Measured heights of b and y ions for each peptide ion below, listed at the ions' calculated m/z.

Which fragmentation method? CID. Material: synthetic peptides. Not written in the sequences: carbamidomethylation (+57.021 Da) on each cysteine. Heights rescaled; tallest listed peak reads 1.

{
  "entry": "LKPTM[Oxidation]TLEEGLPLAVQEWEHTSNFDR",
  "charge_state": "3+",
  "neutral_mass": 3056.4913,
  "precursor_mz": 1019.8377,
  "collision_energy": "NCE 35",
  "mz": [339.239,344.689,370.172,437.214,438.702,440.287,465.752,530.273,551.257,558.784,587.322,596.263,638.289,660.784,663.852,688.370,720.394,724.813,739.337,755.913,774.347,801.454,805.447,809.866,866.408,869.476,876.396,914.934,930.496,933.998,971.476,999.987,1005.438,1059.539,1064.508,1091.559,1116.561,1129.030,1160.088,1185.572,1191.518,1210.612,1229.645,1236.095,1254.128,1309.613,1311.149,1320.560,1326.697,1360.137,1384.684,1408.663,1439.781,1442.197,1448.619,1472.711,1510.819,1547.687,1609.887,1618.724,1737.946,1828.861,1941.945],
  "intensity": [0.02,0.03,0.02,0.02,0.06,0.06,0.02,0.03,0.03,0.05,0.08,0.08,0.12,0.09,0.05,0.06,0.05,0.06,0.18,0.18,0.12,0.12,0.05,0.09,0.06,0.12,0.22,0.42,0.23,0.58,0.17,0.38,0.17,0.11,0.18,0.03,0.06,0.46,0.11,0.09,0.15,0.09,0.20,0.32,0.05,0.14,0.08,0.12,0.08,0.17,0.06,1.00,0.06,0.11,0.11,0.03,0.03,0.06,0.03,0.02,0.02,0.06,0.02],
  "annotation": ["b(3)","b(6)(2+)","y(6)(2+)","y(3)","y(7)(2+)","b(4)","b(8)(2+)","b(9)(2+)","y(4)","b(10)(2+)","b(5)","y(9)(2+)","y(5)","y(10)(2+)","b(12)(2+)","b(6)","b(13)(2+)","y(11)(2+)","y(6)","b(14)(2+)","y(12)(2+)","b(7)","b(15)(2+)","y(13)(2+)","y(14)(2+)","b(16)(2+)","y(7)","y(15)(2+)","b(8)","b(17)(2+)","y(16)(2+)","y(17)(2+)","y(8)","b(9)","y(18)(2+)","b(19)(2+)","b(10)","y(19)(2+)","b(20)(2+)","y(20)(2+)","y(9)","b(21)(2+)","b(11)","y(21)(2+)","b(22)(2+)","y(22)(2+)","b(23)(2+)","y(10)","b(12)","y(23)(2+)","b(24)(2+)","y(24)(2+)","b(13)","b(25)(2+)","y(11)","y(25)(2+)","b(14)","y(12)","b(15)","y(13)","b(16)","y(15)","y(16)"]
}

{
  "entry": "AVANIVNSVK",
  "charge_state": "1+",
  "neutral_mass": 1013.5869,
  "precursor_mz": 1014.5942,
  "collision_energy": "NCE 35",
  "mz": [333.213,356.193,447.256,469.277,546.325,568.345,659.409,682.388,769.420,773.452,844.489,868.489,943.557],
  "intensity": [0.06,0.14,0.91,0.59,1.00,0.47,0.39,0.28,0.64,0.55,0.94,0.49,0.06],
  "annotation": ["y(3)","b(4)","y(4)","b(5)","y(5)","b(6)","y(6)","b(7)","b(8)","y(7)","y(8)","b(9)","y(9)"]
}

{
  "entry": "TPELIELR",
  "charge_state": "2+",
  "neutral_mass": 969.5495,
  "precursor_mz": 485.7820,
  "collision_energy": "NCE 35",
  "mz": [175.119,199.108,265.668,288.203,322.211,328.150,386.732,417.246,435.258,441.234,530.330,554.318,643.414,683.361,772.456,796.445,869.509],
  "intensity": [0.15,0.16,0.06,0.51,0.02,0.14,0.02,0.77,1.00,0.21,0.53,0.09,0.29,0.17,0.31,0.06,0.02],
  "annotation": ["y(1)","b(2)","y(4)(2+)","y(2)","y(5)(2+)","b(3)","y(6)(2+)","y(3)","y(7)(2+)","b(4)","y(4)","b(5)","y(5)","b(6)","y(6)","b(7)","y(7)"]
}

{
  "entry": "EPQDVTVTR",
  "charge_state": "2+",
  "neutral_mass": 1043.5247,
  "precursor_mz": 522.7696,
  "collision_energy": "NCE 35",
  "mz": [175.119,276.167,375.235,409.722,476.283,575.351,690.378,818.437],
  "intensity": [0.02,0.32,0.24,0.11,1.00,0.09,0.12,0.01],
  "annotation": ["y(1)","y(2)","y(3)","y(7)(2+)","y(4)","y(5)","y(6)","y(7)"]
}

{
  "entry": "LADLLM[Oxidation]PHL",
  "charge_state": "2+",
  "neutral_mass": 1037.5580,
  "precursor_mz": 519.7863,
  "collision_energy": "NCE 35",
  "mz": [185.128,269.161,300.155,366.214,370.212,413.239,427.726,454.239,463.244,513.249,526.324,626.333,673.359,739.417,854.444,907.471,925.481],
  "intensity": [0.27,0.36,0.43,0.64,0.01,0.42,0.19,0.29,0.24,0.48,0.11,1.00,0.47,0.21,0.94,0.05,0.11],
  "annotation": ["b(2)","y(2)","b(3)","y(3)","y(6)(2+)","b(4)","y(7)(2+)","b(8)(2+)","y(8)(2+)","y(4)","b(5)","y(5)","b(6)","y(6)","y(7)","b(8)","y(8)"]
}